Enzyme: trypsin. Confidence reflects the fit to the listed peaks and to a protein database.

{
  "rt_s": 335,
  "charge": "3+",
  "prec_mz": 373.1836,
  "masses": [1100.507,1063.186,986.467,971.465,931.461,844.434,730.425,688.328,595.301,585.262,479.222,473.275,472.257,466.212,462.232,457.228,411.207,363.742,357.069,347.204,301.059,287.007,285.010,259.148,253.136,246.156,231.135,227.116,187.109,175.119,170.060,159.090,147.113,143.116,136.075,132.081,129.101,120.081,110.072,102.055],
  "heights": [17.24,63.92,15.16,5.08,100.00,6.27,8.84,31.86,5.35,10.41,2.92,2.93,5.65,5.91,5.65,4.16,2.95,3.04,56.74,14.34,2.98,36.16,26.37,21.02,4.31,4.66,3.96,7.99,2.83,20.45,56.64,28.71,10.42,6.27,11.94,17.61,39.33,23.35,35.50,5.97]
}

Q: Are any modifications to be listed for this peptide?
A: No modification to report.

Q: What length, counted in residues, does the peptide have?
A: The peptide has 9 residues.

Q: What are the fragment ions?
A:
* 175.119 = y1 +R
* 246.156 = y2 +A
* 347.204 = y3 +T
* 462.232 = y4 +D
* 688.328 = y6 +PE
* 844.434 = y7 +R
* 931.461 = y8 +S
* 457.228 = y8-H2O++
* 102.055 = imm(E)
* 159.090 = imm(W)

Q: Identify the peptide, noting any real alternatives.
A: WSRPEDTAR (prob. 0.99)

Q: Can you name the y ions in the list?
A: y1, y2, y3, y4, y6, y7 and y8.

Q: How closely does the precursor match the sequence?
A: The calculated m/z equals 373.1843; accordingly, the error equals -2.0 ppm.